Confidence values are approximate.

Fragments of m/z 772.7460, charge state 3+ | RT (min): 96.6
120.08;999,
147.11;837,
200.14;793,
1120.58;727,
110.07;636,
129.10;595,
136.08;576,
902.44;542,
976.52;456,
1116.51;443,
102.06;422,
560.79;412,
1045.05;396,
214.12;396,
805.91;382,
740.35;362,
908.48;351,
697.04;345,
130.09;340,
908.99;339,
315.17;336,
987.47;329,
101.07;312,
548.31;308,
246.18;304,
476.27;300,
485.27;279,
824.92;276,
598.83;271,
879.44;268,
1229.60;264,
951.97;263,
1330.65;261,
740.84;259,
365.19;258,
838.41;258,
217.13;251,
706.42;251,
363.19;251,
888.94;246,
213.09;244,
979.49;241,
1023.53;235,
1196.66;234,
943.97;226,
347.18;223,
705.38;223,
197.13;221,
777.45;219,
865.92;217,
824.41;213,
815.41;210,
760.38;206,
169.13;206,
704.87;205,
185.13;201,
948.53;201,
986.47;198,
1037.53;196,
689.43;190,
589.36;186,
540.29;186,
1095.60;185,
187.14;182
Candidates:
  NIHGVRTGLFTPDMAFEAIVK, 99%
Modifications: none | Chemical formula: C105H166N28O29S | Error: +2.8 ppm | Share of listed intensity explained: 56% | Bond coverage: 14 of 20 | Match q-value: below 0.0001 | Protein match: Dynamin-2 (Dnm2, G3X9G4) | Location: 394-414 | Organism: Mus musculus | Precursor neutral mass: 2315.216 Da | Stretches of unproven order: N1-I2, G4-L9
Labelled peaks: {"imm E": 102.06, "imm H": 110.07, "imm F": 120.08, "y1-H2O": 129.10, "y1-NH3": 130.09, "y1": 147.11, "internal-AI": 185.13, "a2": 200.14, "internal-PD": 213.09, "y2": 246.18, "b3-H2O": 347.18, "b3": 365.19, "b10^2": 548.31, "y10^2": 560.79, "b11^2": 598.83, "y19^3": 697.04, "b13^2": 704.87, "y6": 706.42, "y7": 777.45, "b15^2": 805.91, "b16^2": 879.44, "y8": 908.48, "b17^2": 943.97, "b9": 948.53, "y18^2": 976.52, "b18^2": 979.49, "y9": 1023.53, "y19^2": 1045.05, "b10": 1095.60, "y10": 1120.58, "b11": 1196.66}

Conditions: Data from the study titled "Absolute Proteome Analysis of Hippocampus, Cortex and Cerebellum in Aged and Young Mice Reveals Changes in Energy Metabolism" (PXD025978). Biological source: Mus musculus. Sample details: strain: C57BL/10J; extract: SDS lysate, MED FASP LysC and trypsin digest. The enzyme used for digestion was trypsin. Measured on Q Exactive HF (HCD).